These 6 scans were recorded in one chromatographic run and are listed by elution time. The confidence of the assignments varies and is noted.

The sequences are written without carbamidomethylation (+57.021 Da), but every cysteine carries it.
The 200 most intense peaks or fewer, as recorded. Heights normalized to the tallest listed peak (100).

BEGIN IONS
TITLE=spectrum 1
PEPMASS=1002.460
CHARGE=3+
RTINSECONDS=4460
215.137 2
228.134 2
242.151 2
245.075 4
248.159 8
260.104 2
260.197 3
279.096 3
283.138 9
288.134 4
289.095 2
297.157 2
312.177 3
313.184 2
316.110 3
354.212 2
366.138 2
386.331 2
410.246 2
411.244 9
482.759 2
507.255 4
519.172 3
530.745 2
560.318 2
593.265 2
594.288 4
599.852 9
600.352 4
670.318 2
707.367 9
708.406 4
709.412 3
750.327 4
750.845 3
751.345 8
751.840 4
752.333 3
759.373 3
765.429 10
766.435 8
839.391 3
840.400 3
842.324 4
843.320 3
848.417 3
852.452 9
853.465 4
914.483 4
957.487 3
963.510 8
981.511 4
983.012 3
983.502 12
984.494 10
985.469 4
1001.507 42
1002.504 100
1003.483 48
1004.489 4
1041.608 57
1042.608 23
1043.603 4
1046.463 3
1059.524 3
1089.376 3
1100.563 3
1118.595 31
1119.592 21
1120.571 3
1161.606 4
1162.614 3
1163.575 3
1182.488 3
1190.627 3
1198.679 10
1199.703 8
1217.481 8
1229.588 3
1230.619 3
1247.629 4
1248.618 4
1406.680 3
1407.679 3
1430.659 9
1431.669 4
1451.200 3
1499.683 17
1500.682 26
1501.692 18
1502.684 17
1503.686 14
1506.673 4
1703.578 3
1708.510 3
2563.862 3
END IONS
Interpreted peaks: 248.16 = y_2+ +TK; 507.26 = y_4+ +CV; 594.29 = y_5+ +S; 707.37 = y_6+ +L; 1118.60 = y_11+; 1406.68 = y_13+ +CQ; 288.13 = b_3+ +GMV; 842.32 = b_7+; 1089.38 = b_9+ +SC; 1217.48 = b_10+ +K; 750.33 = b_13++ +PGQ; 1100.56 = y_11-H2O+; 1502.68 = prec++; 843.32 = b_7+ M+1; 1119.59 = y_11+ M+1; 1407.68 = y_13+ M+1
Best hit: GMVCQEHSCKPGQVCQPSGGILSCVTK as its M+1 isotope
Estimated confidence: fairly confident

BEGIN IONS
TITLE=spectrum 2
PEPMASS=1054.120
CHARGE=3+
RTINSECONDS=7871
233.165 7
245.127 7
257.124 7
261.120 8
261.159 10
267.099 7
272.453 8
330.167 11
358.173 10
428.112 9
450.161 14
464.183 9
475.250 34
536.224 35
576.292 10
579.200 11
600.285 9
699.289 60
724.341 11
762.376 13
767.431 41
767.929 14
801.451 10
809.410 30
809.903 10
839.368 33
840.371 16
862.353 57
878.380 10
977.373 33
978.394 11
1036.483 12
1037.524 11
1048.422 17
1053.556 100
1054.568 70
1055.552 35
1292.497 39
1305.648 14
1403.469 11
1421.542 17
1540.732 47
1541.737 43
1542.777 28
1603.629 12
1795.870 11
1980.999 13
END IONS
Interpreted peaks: 536.22 = y_4+; 699.29 = y_5+ +Y; 862.35 = y_6+ +Y; 977.37 = y_7+ +D; 1048.42 = y_8+ +A; 1292.50 = y_10+ +DE; 1421.54 = y_11+ +E; 245.13 = y_2-NH3+; 1603.63 = y_13-NH3+; 878.38 = b_10-H2O+; 257.12 = internal GAQ; 358.17 = internal TGAQ
Best hit: FSGSSSGNTASLTITGAQAEDEADYYCNSR as its M+1 isotope
Estimated confidence: tentative

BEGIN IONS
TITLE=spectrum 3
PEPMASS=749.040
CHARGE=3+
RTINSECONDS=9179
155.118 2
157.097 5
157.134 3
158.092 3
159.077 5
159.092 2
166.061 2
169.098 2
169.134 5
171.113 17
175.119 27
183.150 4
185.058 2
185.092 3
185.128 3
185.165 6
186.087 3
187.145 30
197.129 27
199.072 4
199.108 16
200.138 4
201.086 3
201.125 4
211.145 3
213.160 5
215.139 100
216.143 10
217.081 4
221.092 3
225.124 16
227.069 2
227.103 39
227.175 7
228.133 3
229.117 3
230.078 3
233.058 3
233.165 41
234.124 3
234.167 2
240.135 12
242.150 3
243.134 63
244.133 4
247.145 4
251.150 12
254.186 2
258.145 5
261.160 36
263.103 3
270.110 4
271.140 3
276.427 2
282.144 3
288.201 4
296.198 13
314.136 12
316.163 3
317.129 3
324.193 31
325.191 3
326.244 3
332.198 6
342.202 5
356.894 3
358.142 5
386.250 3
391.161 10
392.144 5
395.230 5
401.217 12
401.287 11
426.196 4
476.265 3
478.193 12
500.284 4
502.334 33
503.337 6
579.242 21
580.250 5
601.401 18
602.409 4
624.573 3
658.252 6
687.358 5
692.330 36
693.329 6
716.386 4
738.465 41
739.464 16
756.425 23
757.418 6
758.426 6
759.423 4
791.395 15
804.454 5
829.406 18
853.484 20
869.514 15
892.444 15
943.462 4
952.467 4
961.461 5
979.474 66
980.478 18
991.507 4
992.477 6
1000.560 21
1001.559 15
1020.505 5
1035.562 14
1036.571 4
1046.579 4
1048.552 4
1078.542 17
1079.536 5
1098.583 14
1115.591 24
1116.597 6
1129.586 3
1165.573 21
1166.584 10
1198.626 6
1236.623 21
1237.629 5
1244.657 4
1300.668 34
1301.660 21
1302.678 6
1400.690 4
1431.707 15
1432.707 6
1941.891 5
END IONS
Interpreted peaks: 175.12 = y_1+ +R; 288.20 = y_2+ +L; 401.29 = y_3+ +L; 502.33 = y_4+ +T; 601.40 = y_5+ +V; 738.47 = y_6+ +H; 853.48 = y_7+ +D; 1000.56 = y_8+ +F; 1115.59 = y_9+ +D; 1300.67 = y_11+ +GQ; 1431.71 = y_12+ +M; 829.41 = y_14++ +PE; 243.13 = b_2+ +EL; 342.20 = b_3+ +V; 158.09 = y_1-NH3+; 992.48 = y_18-H2O++; 225.12 = b_2-H2O+; 324.19 = b_3-H2O+; 395.23 = b_4-H2O+; 215.14 = a_2+; 240.14 = internal VAS-H2O; 258.15 = internal VAS; 314.14 = internal SPE; 317.13 = internal MGQ; 358.14 = internal PEM; 391.16 = internal QDF; 658.25 = internal PEMGQD; 216.14 = a_2+ M+1; 503.34 = y_4+ M+1; 602.41 = y_5+ M+1; 739.46 = y_6+ M+1; 1001.56 = y_8+ M+1; 1116.60 = y_9+ M+1; 1432.71 = y_12+ M+1
Best hit: ELVASSPEMGQDFDHVTLLR as its M+1 isotope
Estimated confidence: fairly confident

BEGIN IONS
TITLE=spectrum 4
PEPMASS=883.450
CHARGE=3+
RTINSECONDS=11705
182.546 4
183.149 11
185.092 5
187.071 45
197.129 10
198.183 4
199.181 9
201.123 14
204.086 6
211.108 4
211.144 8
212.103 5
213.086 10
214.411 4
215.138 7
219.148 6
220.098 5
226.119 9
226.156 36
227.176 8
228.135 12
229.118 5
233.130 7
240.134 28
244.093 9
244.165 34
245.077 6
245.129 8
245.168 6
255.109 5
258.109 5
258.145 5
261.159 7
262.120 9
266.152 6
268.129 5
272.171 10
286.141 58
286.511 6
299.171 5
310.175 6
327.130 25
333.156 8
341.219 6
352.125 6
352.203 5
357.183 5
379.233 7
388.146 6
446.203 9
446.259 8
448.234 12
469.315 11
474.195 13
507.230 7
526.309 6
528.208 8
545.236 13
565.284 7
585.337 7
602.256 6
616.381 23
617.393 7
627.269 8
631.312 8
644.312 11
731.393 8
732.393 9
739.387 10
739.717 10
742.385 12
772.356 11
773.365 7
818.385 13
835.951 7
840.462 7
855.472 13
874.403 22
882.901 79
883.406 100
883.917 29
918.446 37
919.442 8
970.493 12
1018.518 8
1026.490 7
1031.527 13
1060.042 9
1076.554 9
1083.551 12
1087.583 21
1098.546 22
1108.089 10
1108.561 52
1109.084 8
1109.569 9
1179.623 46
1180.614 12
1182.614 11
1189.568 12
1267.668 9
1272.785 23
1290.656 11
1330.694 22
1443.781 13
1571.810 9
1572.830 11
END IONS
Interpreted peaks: 244.17 = y_2+ +PK; 469.32 = y_4+ +PK; 616.38 = y_5+ +F; 1330.69 = y_11+; 1443.78 = y_12+ +I; 1572.83 = y_13+ +Q[+0.9840]; 1060.04 = y_18++; 1108.56 = y_19++ +P; 187.07 = b_2+ +EG; 286.14 = b_3+ +V; 226.16 = y_2-H2O+; 268.13 = b_3-H2O+; 627.27 = b_6-H2O+; 258.15 = a_3+; 327.13 = internal PDN; 333.16 = internal NFA; 474.20 = internal FPDN; 545.24 = internal PDNFA; 245.17 = y_2+ M+1
Best hit: EGVFPDNFAVQ[+0.9840]INELDKDFPKPK
Estimated confidence: tentative
Other candidates: EGVFPDN[+0.9840]FAVQINELDKDFPKPK (doubtful)

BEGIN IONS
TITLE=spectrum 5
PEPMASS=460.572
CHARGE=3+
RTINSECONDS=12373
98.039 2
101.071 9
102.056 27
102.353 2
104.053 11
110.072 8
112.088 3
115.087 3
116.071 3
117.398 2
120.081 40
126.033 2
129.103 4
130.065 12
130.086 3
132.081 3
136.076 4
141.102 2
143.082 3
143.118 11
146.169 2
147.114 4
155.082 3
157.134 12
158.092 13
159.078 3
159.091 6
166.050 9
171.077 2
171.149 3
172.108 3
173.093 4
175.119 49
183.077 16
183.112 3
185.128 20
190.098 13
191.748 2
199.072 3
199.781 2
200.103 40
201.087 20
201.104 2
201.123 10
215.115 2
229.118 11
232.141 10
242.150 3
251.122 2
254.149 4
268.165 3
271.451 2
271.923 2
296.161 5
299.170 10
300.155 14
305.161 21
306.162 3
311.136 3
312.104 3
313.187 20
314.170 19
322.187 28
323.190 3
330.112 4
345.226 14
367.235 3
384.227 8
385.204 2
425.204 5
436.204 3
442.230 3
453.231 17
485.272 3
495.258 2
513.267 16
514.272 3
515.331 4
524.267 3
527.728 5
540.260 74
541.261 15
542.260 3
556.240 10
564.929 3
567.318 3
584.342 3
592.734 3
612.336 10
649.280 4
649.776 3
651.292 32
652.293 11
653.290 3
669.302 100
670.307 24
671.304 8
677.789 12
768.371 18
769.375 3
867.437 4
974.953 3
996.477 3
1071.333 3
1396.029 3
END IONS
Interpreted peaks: 175.12 = y_1+ +R; 322.19 = y_2+ +F; 453.23 = y_3+ +M; 540.26 = y_4+ +S; 669.30 = y_5+ +E; 768.37 = y_6+ +V; 867.44 = y_7+ +V; 996.48 = y_8+ +E; 200.10 = b_2+ +AQ; 313.19 = b_3+ +L; 384.23 = b_4+ +A; 513.27 = b_5+ +E; 612.34 = b_6+ +V; 158.09 = y_1-NH3+; 305.16 = y_2-NH3+; 436.20 = y_3-NH3+; 651.29 = y_5-H2O+; 183.08 = b_2-NH3+; 296.16 = b_3-NH3+; 495.26 = b_5-H2O+; 172.11 = a_2+; 485.27 = a_5+; 584.34 = a_6+; 157.13 = internal LA-CO; 173.09 = internal AE-CO; 185.13 = internal LA; 201.09 = internal AE; 201.12 = internal EV-CO; 229.12 = internal EV; 242.15 = internal QL; 300.16 = internal AEV; 314.17 = internal LAE; 442.23 = internal QLAE; 101.07 = immonium Q; 102.06 = immonium E; 104.05 = immonium M; 112.09 = immonium R-NH3; 120.08 = immonium F; 306.16 = y_2-NH3+ M+1; 323.19 = y_2+ M+1; 514.27 = b_5+ M+1; 541.26 = y_4+ M+1; 542.26 = y_4+ M+2; 652.29 = y_5-H2O+ M+1; 670.31 = y_5+ M+1; 769.38 = y_6+ M+1
Best hit: AQLAEVVESMFR
Estimated confidence: confident

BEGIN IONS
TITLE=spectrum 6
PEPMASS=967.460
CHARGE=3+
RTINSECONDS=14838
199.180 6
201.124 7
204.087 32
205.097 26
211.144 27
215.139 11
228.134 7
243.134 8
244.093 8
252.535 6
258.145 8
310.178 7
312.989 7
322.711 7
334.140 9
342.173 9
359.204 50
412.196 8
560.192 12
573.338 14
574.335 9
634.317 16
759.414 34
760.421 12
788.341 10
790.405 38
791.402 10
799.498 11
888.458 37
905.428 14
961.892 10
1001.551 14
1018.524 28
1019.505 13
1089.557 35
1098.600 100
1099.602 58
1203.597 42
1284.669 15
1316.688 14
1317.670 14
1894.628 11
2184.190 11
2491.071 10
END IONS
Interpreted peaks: 359.20 = y_3+ +PSR; 573.34 = y_5+ +TI; 759.41 = y_6+ +W; 888.46 = y_7+ +E; 1001.55 = y_8+ +L; 1098.60 = y_9+ +P; 1284.67 = y_10+ +W; 205.10 = b_2+ +FG; 334.14 = b_3+ +E; 342.17 = y_3-NH3+; 228.13 = y_4-NH3++; 560.19 = b_5-H2O+; 211.14 = internal PL; 215.14 = internal TI; 243.13 = internal IE; 760.42 = y_6+ M+1; 1099.60 = y_9+ M+1
Best hit: FGEEN[+0.9840]IEVYHSYFWPLEWTIPSR
Estimated confidence: leaning
Other candidates: FGEENIEVYHSYFWPLEWTIPSR as its M+1 isotope (doubtful)

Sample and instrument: Derived from Homo sapiens. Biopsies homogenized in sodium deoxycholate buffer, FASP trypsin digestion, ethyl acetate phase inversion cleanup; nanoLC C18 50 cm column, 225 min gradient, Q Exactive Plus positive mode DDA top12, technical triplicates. Conditions of this sample: material: colon mucosa biopsy (sigmoid); clinical group: ulcerative colitis (non-inflamed tissue); method: nanoLC C18, Q Exactive Plus, positive DDA, label-free. Protein digestion was performed with trypsin. The data were collected using HCD fragmentation.